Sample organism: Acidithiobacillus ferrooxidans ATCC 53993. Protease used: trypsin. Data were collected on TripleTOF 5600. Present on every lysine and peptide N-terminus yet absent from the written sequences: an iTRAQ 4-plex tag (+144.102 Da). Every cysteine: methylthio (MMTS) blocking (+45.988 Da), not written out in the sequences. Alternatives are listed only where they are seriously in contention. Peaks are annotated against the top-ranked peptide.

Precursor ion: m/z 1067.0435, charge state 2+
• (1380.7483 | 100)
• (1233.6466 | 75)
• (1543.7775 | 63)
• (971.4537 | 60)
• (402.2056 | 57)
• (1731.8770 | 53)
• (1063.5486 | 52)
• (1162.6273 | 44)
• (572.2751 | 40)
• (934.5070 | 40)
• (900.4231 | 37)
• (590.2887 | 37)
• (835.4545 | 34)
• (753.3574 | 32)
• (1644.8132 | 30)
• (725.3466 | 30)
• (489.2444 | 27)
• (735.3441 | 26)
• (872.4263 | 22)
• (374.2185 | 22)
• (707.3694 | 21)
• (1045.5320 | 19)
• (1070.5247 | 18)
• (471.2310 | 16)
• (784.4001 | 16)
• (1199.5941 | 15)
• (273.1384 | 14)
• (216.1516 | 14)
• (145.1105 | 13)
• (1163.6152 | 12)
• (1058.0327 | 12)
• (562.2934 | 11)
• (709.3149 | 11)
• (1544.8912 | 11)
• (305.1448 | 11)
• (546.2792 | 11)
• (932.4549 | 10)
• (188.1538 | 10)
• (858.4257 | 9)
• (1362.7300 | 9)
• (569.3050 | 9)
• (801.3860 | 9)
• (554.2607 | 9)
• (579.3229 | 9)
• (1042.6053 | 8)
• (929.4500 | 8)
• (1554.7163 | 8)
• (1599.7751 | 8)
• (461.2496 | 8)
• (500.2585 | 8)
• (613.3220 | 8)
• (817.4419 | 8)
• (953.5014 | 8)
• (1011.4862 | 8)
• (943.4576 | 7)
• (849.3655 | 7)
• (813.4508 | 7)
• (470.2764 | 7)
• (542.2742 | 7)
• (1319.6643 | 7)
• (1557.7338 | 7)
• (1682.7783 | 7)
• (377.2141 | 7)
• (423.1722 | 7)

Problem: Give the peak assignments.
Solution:
cleaved tag: 145.1105
a1: 188.1538
a3: 374.2185
b3: 402.2056
a4: 461.2496
b4-H2O: 471.2310
b4: 489.2444
y5-NH3: 562.2934
b5-H2O: 572.2751
y5: 579.3229
b5: 590.2887
y6: 707.3694
b6-H2O: 735.3441
b6: 753.3574
y7-H2O: 817.4419
y7: 835.4545
a7: 872.4263
b7: 900.4231
y8: 934.5070
a8: 943.4576
b8: 971.4537
y9-H2O: 1045.5320
precursor-H2O²⁺: 1058.0327
y9: 1063.5486
b9: 1070.5247
y10: 1162.6273
y11: 1233.6466
y12-H2O: 1362.7300
y12: 1380.7483
y13: 1543.7775
y14: 1644.8132
y15: 1731.8770

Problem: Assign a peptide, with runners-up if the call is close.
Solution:
1. AGESTYFAVEVQQSGLFR: confident

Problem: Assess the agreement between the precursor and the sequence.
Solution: By calculation the m/z is 1067.0403, which means an error of +3.0 ppm.

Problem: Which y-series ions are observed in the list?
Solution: y5, y6, y7, y8, y9, y10, y11, y12, y13, y14 and y15.